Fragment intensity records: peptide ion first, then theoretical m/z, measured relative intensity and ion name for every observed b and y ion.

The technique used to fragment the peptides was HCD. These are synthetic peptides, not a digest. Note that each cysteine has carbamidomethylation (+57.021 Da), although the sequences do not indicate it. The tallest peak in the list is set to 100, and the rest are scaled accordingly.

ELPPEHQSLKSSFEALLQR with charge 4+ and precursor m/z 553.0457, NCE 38
416.262 / 100% "y3"
600.383 / 65% "y5"
529.346 / 45% "y4"
175.119 / 41% "y1"
1050.558 / 38% "y9"
303.178 / 37% "y2"
729.425 / 37% "y6"
876.494 / 23% "y7"
963.526 / 23% "y8"
243.134 / 12% "b2"
623.999 / 11% "y16^3"
935.495 / 11% "y16^2"
656.350 / 10% "y17^3"
822.447 / 9% "y14^2"
589.830 / 7% "y10^2"
1178.653 / 7% "y10"
548.634 / 4% "y14^3"
208.634 / 3% "y3^2"
445.230 / 3% "b12^3"
494.253 / 3% "b13^3"

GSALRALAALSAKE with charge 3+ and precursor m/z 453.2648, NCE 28
434.225 / 100% "y4"
607.367 / 69% "y12^2"
547.309 / 48% "y5"
811.478 / 42% "b9"
740.441 / 35% "b8"
276.155 / 34% "y2"
618.346 / 33% "y6"
571.848 / 29% "y11^2"
689.383 / 25% "y7"
556.320 / 23% "b6"
669.404 / 22% "b7"
347.193 / 21% "y3"
145.061 / 17% "b2"
274.158 / 15% "y5^2"
370.724 / 9% "b8^2"
485.283 / 9% "b5"
515.306 / 9% "y10^2"
406.243 / 8% "b9^2"
335.206 / 7% "b7^2"
148.060 / 6% "y1"
278.664 / 5% "b6^2"
217.616 / 3% "y4^2"
309.676 / 3% "y6^2"
216.098 / 2% "b3"
329.182 / 2% "b4"
345.195 / 2% "y7^2"
506.301 / 2% "b11^2"
924.562 / 2% "b10"

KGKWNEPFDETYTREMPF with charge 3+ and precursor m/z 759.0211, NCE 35
263.139 / 100% "y2"
780.371 / 20% "y6"
943.434 / 20% "y7"
743.383 / 18% "b6"
186.124 / 14% "b2"
1044.482 / 13% "y8"
314.219 / 10% "b3"
551.769 / 9% "b9^2"
941.442 / 9% "b15^2"
1006.962 / 8% "b16^2"
1045.470 / 7% "y16^2"
1173.525 / 7% "y9"
166.086 / 6% "y1"
420.722 / 6% "b7^2"
679.323 / 6% "y5"
1288.551 / 6% "y10"
494.256 / 4% "b8^2"
500.298 / 4% "b4"
614.341 / 4% "b5"
616.291 / 4% "b10^2"
372.195 / 3% "b6^2"
394.180 / 3% "y3"
876.921 / 3% "b14^2"
1102.532 / 3% "b9"
666.815 / 2% "b11^2"
987.505 / 2% "b8"
840.436 / 1% "b7"

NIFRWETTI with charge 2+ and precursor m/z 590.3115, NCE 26
952.489 / 100% "y7"
947.473 / 48% "b7"
233.150 / 37% "y2"
846.426 / 36% "b6"
1048.521 / 32% "b8"
228.134 / 27% "b2"
132.102 / 20% "y1"
805.420 / 11% "y6"
334.197 / 7% "y3"
474.240 / 7% "b7^2"
717.383 / 7% "b5"
531.304 / 6% "b4"
423.716 / 3% "b6^2"
1065.573 / 2% "y8"

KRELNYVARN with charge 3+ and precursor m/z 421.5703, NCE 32
360.199 / 100% "y3"
459.267 / 63% "y4"
622.331 / 24% "y5"
641.373 / 18% "b5"
527.330 / 14% "b4"
402.722 / 7% "b6^2"
804.436 / 7% "b6"
565.825 / 6% "b9^2"
289.162 / 5% "y2"
321.190 / 4% "b5^2"
230.137 / 3% "y4^2"
264.169 / 3% "b4^2"
414.246 / 3% "b3"
567.804 / 3% "y9^2"
736.374 / 3% "y6"
133.061 / 2% "y1"
311.669 / 2% "y5^2"
207.627 / 1% "b3^2"

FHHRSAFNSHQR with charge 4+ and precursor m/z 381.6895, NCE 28
413.875 / 100% "y10^3"
459.561 / 48% "y11^3"
285.135 / 43% "b2"
303.178 / 32% "y2"
440.236 / 21% "y3"
620.308 / 21% "y10^2"
175.119 / 8% "y1"
527.268 / 8% "y4"
368.188 / 7% "y9^3"
499.241 / 7% "b8^2"
264.138 / 6% "y4^2"
220.622 / 5% "y3^2"
442.220 / 5% "b7^2"
641.311 / 5% "y5"

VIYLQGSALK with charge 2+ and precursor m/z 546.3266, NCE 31
879.493 / 100% "y8"
213.160 / 34% "b2"
603.346 / 29% "y6"
716.430 / 29% "y7"
475.287 / 17% "y5"
147.113 / 12% "y1"
376.223 / 11% "b3"
992.578 / 7% "y9"
440.250 / 6% "y8^2"
260.197 / 3% "y2"
331.234 / 3% "y3"
418.266 / 2% "y4"

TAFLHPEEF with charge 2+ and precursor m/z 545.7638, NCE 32
173.092 / 100% "b2"
521.224 / 97% "y4"
166.086 / 85% "y1"
918.436 / 85% "y7"
658.283 / 34% "y5"
570.303 / 25% "b5"
989.473 / 25% "y8"
320.160 / 18% "b3"
771.367 / 17% "y6"
925.441 / 17% "b8"
796.399 / 13% "b7"
295.129 / 7% "y2"
459.721 / 4% "y7^2"